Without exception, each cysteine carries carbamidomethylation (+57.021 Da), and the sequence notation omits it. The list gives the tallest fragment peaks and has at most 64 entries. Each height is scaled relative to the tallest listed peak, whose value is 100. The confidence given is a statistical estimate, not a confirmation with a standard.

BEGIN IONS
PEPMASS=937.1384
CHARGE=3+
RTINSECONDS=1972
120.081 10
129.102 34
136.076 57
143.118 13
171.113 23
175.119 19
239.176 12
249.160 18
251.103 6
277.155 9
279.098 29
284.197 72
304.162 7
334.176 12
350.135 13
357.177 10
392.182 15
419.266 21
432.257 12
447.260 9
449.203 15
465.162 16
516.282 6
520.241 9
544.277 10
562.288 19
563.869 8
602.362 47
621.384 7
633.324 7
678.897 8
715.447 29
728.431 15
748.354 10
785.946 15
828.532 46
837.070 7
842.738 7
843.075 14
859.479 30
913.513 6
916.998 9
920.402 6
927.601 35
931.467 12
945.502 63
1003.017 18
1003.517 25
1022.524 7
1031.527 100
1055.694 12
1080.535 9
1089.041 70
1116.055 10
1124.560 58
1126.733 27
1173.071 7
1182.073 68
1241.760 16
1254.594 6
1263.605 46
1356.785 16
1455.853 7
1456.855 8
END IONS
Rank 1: LGIYDADGDGDFDVDDAKVLLGLKER [secure]
Elemental formula: C123H193N31O44
Order not fixed by the main ion series: L1-G2, G22-L23
Peak assignments: 1031.527 is y19++ | 284.197 is b3+ | 1089.041 is y20++ | 1182.073 is y22++ | 945.502 is y17++ | 1124.560 is y21++ | 136.076 is Y immonium | 602.362 is y5+ | 1263.605 is y23++ | 828.532 is y7+ | 927.601 is y8+ | 859.479 is y15++ | 715.447 is y6+ | 279.098 is internal YD | 1126.733 is y10+ | 1003.517 is y18++ M+1 | 171.113 is b2+ | 419.266 is a4+ | 175.119 is y1+ | 562.288 is b5+ | 1003.017 is y18++ | 249.160 is internal IY-CO | 1241.760 is y11+ | 465.162 is internal YDAD | 1356.785 is y12+ | 728.431 is y13++ | 785.946 is y14++ | 449.203 is internal GIYD | 392.182 is internal IYD | 843.075 is y23+++ M+1 | 350.135 is internal YDA | 143.118 is a2+ | 931.467 is prec-NH3+++ | 1055.694 is y9+ | 432.257 is y3+ | 334.176 is internal GIY | 1116.055 is y21-NH3++ | 748.354 is b7+ | 544.277 is b5-H2O+ | 120.081 is F immonium | 277.155 is internal IY | 1080.535 is y20-NH3++ | 447.260 is b4+ | 916.998 is y16++ | 563.869 is y10++ | 678.897 is y12++ | 1456.855 is y13+ M+1 | 1173.071 is y22-H2O++ | 1022.524 is y19-H2O++ | 304.162 is y2+ | 633.324 is b6+ | 842.738 is y23+++ | 621.384 is y11++ | 1455.853 is y13+ | 251.103 is internal YD-CO | 1254.594 is y23-H2O++ | 920.402 is b9+

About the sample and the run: The sample derives from Homo sapiens. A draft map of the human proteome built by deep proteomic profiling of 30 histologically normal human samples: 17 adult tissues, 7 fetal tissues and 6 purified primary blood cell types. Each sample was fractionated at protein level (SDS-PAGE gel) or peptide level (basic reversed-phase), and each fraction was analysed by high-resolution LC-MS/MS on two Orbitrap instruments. Recorded for this sample: clinical group: histologically normal; time: fetal; material: ovary; extract: basic reversed-phase peptide fractionation; method: basic reversed-phase fractionation, LTQ Orbitrap Velos; fraction: 20. Enzyme used for proteolysis: trypsin. Note that fragmentation was by HCD.